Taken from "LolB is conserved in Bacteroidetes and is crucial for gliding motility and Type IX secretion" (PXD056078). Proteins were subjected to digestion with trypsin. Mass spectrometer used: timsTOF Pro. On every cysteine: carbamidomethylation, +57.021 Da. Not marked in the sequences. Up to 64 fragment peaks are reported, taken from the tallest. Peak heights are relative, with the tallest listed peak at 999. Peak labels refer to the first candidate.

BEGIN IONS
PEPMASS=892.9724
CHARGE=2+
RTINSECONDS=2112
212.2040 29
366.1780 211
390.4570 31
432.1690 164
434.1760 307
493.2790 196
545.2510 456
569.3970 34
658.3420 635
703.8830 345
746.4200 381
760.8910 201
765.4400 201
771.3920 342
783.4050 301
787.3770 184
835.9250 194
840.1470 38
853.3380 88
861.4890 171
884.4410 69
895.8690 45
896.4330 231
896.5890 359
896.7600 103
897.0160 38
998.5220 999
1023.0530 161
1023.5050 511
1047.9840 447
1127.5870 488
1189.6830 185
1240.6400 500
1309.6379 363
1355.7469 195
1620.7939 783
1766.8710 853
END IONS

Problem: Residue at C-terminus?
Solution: Residue: phenylalanine (F).

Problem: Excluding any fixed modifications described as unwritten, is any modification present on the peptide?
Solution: No modification to report.

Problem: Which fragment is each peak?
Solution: y(8) = 861.49; y(9) = 998.52; y(10) = 1127.59; b(3) = 432.17; b(4) = 545.25; b(5) = 658.34; b(6) = 787.38; b(8) = 1023.51; b(13)++ = 760.89; p-NH3++ = 884.44; int(EHV) = 366.18; int(HLLE) = 493.28

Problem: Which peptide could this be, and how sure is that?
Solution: MYHLLEHVGTKPNVF, fairly confident, 90%